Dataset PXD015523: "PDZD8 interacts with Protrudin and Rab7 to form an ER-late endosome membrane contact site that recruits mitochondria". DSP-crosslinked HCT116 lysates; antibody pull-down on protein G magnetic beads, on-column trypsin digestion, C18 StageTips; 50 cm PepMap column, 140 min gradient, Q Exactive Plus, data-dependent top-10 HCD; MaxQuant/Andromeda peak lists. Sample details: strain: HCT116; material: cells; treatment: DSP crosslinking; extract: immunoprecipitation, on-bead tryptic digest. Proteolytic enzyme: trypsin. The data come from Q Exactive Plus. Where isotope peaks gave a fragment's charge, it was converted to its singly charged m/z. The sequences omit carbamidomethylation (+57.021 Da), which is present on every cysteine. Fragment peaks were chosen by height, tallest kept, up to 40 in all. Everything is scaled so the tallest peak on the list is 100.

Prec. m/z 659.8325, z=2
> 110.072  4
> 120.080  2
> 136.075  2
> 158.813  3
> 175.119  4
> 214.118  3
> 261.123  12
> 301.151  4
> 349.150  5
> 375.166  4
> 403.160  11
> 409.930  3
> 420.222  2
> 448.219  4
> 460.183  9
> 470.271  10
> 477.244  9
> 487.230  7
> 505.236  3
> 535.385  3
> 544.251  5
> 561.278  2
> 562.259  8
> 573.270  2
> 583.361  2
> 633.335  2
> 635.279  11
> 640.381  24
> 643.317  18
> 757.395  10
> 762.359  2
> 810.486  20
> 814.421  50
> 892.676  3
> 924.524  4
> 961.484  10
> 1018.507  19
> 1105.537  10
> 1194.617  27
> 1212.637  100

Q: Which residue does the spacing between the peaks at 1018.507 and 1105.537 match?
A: Observed difference: 87.030. Matching residue: serine (S). Residue mass: 87.032.

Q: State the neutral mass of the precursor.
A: Applying (m/z − 1.00728) × 2 yields 1317.650 Da.

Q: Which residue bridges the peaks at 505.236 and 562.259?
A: The step is 57.023; glycine (G) has residue mass 57.021 and matches it.

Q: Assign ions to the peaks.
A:
120.080	imm F
175.119	y1
214.118	b3
301.151	b4
349.150	internal-SGFG
477.244	a6
487.230	b6-H2O
505.236	b6
544.251	b7-H2O
561.278	y5
562.259	b7
643.317	b8-H2O
757.395	y7
814.421	y8
961.484	y9
1018.507	y10
1105.537	y11

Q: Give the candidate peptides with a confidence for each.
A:
1) GGVSGFGVPPASMR [0.99]

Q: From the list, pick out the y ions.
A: y1, y5, y7, y8, y9, y10 and y11.

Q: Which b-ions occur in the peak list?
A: b3, b4, b6 and b7.

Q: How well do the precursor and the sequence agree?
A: m/z calculated: 659.8323. Resulting error: +0.4 ppm.

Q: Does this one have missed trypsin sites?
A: None were missed.